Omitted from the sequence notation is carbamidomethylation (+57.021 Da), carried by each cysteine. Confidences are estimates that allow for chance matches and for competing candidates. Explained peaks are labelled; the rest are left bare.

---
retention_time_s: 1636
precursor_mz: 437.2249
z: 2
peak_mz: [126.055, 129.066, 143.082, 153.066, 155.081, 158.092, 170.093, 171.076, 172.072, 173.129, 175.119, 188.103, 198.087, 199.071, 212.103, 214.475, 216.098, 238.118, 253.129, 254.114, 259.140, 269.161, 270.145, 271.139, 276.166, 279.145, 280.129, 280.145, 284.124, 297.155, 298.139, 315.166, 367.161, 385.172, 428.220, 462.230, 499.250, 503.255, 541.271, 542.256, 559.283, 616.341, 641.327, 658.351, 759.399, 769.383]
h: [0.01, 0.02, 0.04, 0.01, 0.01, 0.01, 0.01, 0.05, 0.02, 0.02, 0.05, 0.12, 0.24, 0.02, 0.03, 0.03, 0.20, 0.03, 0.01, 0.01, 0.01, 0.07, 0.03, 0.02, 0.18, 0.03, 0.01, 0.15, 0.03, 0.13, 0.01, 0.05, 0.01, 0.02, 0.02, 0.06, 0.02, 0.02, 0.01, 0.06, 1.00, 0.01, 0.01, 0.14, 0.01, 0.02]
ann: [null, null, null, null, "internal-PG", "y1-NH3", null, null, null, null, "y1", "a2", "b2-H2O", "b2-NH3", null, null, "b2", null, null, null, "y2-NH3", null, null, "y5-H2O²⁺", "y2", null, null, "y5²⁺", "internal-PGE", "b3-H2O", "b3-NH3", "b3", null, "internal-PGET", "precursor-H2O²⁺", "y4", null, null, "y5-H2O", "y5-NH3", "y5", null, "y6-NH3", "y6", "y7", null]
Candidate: NTVPGETR - 0.99
Molecular formula: C35H60N12O14; Explained intensity: 83%; Residues the ladder does not order: G5-E6

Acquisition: Sample details: organism: microbial mat metagenome (Epsilon- and Gammaproteobacteria); material: filamentous microbial biofilm; setting: shallow-water marine gas vent, about 3 m depth; extract: total protein, Laemmli buffer and urea, in-gel trypsin digest; method: label-free nanoLC-MS/MS, C18, Q Exactive HF, data-dependent acquisition. Protein cleavage by trypsin.